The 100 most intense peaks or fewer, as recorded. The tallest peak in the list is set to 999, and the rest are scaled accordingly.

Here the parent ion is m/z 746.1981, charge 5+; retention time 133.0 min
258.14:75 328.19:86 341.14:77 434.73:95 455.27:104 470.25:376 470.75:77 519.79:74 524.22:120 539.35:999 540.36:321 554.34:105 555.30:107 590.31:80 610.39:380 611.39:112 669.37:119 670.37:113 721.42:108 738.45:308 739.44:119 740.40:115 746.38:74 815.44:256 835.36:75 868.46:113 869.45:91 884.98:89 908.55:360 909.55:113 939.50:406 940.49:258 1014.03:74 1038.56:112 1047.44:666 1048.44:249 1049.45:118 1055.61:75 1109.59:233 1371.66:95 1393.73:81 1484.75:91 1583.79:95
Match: RQLGVDAQAVALGNPNEETAFVLDYFGIQAPPVVK, probability 0.90
Chemical formula: C169H264N44O51; Calculated monoisotopic mass: 3725.9417 Da; Mass error: +3.3 ppm; Bonds covered: 14 of 34; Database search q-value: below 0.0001; Source protein: Probable manganese-dependent inorganic pyrophosphatase (ppaC, O68579); Position in protein: 28-62; Organism: Streptococcus mutans; Precursor neutral mass: 3725.954 Da; Stretches of unproven order: R1-G4, L12-N14, P15-Y25, G27-I28, P31-K35
Fragment ions: y5 539.35; b9 939.50; y6 610.39; b9^2+ 470.25; y9 908.55; y5 iso1 540.36; y7 738.45; b11 1109.59; y7 iso1 739.44; b6 669.37; b7 740.40; y9 iso1 909.55; b8 868.46; y6 iso1 611.39; b10 1038.56; y7-NH3 721.42; b11^2+ 555.30; b5 554.34; b4 455.27; b8^2+ 434.73; int VLD 328.19; b14 1393.73; int PNE 341.14; b9^2+ iso1 470.75; y10 1055.61; b10^2+ 519.79

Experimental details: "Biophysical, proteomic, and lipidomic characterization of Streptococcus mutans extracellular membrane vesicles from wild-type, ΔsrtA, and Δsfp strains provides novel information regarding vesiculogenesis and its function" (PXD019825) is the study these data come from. The sample was obtained from Streptococcus mutans serotype C. The protease used was trypsin. The mass spectrometer was Q Exactive HF.